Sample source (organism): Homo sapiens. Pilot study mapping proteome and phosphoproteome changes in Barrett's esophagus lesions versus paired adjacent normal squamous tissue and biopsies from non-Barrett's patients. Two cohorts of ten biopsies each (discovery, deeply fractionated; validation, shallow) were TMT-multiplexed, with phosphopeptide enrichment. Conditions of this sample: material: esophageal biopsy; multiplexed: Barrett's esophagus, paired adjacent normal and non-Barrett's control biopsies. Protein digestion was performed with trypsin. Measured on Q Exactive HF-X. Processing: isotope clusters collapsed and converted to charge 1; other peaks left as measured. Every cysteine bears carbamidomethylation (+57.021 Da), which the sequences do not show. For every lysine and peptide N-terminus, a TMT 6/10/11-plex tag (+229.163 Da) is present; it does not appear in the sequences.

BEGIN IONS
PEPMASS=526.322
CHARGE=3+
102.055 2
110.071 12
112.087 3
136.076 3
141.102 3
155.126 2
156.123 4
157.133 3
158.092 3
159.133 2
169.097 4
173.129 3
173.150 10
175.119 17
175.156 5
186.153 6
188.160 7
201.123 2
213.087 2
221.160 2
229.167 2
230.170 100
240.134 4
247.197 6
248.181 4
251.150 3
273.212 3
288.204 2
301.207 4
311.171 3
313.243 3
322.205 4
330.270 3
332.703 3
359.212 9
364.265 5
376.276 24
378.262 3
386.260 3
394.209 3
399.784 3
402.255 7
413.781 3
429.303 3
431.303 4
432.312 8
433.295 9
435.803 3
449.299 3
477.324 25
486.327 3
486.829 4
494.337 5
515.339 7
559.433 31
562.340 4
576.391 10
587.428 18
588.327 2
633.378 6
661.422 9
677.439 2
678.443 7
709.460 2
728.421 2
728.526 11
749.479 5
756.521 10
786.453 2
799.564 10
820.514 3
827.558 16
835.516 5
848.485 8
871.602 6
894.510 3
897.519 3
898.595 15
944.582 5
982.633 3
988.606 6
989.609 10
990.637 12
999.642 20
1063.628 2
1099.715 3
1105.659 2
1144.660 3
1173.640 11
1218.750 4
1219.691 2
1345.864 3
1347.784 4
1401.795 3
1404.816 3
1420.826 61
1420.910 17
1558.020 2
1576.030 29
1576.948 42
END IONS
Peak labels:
imm. E 102.055
intact tag 230.170
b_1 359.212
y_1 376.276
y_2 433.295
y_3 562.340
y_4 633.378
b_4 944.582
y_5 990.637
y_6 1105.659
b_6 1144.660
y_7 1218.750
precursor 1576.948
Sequence: EIDKAEGK, 90%
Modified residues: only the fixed ones; Molecular formula: C61[13C]12H124N13[15N]3O21; Calculated monoisotopic mass: 1575.9441 Da; Intensity explained: 28%; Cleavages seen: 7 of 7; Source protein: Splicing factor 3A subunit 2 (SF3A2, Q15428); Organism: Homo sapiens